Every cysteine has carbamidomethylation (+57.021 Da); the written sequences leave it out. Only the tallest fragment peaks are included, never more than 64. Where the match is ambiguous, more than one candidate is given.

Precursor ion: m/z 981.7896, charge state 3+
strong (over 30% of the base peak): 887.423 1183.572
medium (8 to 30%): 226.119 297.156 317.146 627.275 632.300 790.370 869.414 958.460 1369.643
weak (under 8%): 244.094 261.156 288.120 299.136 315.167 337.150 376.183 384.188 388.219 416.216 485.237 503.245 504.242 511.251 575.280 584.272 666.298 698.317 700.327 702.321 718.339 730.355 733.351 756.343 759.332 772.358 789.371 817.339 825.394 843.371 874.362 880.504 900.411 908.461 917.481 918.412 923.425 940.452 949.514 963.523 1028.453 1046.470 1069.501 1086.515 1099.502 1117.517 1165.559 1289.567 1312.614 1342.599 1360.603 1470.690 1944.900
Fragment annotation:
261.156	y3
376.183	y4
504.242	y6
575.280	y7
632.300	y8
733.351	y9
790.370	y10
887.423	y11
958.460	y12
1086.515	y13
1183.572	y14
1312.614	y15
1369.643	y16
1470.690	y17
317.146	b3
416.216	b4
503.245	b5
718.339	b7
789.371	b8
918.412	b9
1046.470	b10
1117.517	b11
1289.567	b13
1360.603	b14
869.414	y11-H2O
940.452	y12-H2O
1069.501	y13-NH3
1165.559	y14-H2O
299.136	b3-H2O
485.237	b5-H2O
700.327	b7-H2O
772.358	b8-NH3
900.411	b9-H2O
1028.453	b10-H2O
1099.502	b11-H2O
1342.599	b14-H2O
388.219	a4
226.119	internal PQ
244.094	internal ADG
288.120	internal TGE
297.156	internal PQA
315.167	internal SQV
384.188	internal PGTGA
Potential peptides:
#1 TSQVSSQAEQADGALTGEPQAPGTGAGADGGK	99%
Modified residues: none; Calculated monoisotopic mass: 2942.3490 Da; Precursor error: -0.7 ppm; Matched intensity: 88%; Bond coverage: 24 of 31; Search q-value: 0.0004; Protein: 2-oxoglutarate oxidoreductase subunit KorA (korA2, A0ABY3Z3J2); Protein positions: 2-33; Residues the ladder does not order: T1-Q3, S6-Q7, D12-G13, G27-A28, G30-K32

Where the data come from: Sample origin: Streptomyces rimosus subsp. rimosus. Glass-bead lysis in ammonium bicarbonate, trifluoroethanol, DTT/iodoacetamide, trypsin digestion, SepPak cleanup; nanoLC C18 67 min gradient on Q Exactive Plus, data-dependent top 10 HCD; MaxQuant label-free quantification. Sample conditions: material: cells. The protease used was trypsin. Charge deconvolution was applied to those fragments whose charge was readable.